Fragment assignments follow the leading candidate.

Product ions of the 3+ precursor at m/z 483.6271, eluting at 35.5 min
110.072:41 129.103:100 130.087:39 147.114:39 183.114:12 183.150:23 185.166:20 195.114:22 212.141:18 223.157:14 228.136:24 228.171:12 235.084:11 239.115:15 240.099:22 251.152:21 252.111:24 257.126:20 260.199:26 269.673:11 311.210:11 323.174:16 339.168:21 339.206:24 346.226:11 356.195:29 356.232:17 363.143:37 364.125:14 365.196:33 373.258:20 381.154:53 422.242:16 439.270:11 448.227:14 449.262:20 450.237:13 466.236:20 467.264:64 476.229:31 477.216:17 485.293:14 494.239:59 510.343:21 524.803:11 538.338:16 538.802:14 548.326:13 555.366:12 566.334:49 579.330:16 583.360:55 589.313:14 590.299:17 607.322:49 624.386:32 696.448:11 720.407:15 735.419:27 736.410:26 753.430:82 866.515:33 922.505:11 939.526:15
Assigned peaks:
y(1) +K 147.114
y(2) +L 260.199
y(4) +HI 510.343
y(5) +N 624.386
y(6) +E 753.430
y(7) +I 866.515
b(2) +KV 228.171
b(3) +Q 356.232
b(5) +QV 583.360
b(6) +I 696.448
b(8) +EN 939.526
b(9)(2+) +H 538.802
y(1)-H2O 129.103
y(1)-NH3 130.087
y(6)-H2O 735.419
y(6)-NH3 736.410
b(3)-NH3 339.206
b(4)-NH3 467.264
b(5)-NH3 566.334
b(8)-NH3 922.505
a(5) 555.366
VQQ internal 356.195
ENH-H2O internal 363.143
NHI internal 365.196
ENH internal 381.154
IENH internal 494.239
imm(H) 110.072
Peptide: KVQQVIENHILK (confidence 0.99)
PTMs: none | Precursor mass error: +5.8 ppm | Protein: DNA-binding protein RFXANK (RFXANK, O14593) | Residues: 237-248

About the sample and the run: Sample organism: Homo sapiens. Protease: trypsin. Fragmentation type: HCD.